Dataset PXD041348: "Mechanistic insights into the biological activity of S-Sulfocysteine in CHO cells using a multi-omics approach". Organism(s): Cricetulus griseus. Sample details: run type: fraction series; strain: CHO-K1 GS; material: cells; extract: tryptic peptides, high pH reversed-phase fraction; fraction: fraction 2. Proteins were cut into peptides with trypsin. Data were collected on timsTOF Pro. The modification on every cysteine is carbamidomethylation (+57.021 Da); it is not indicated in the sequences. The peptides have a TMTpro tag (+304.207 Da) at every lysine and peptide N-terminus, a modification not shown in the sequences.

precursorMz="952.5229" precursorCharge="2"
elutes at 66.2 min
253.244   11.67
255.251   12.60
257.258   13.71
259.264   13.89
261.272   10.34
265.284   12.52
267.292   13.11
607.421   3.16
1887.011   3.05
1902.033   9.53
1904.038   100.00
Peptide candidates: {"SGELAQEYDKR": 0.60, "another sequence or form": 0.40}
Precursor neutral mass: 1903.031 Da
Fragment assignments:
precursor+	1904.038
y2+	607.421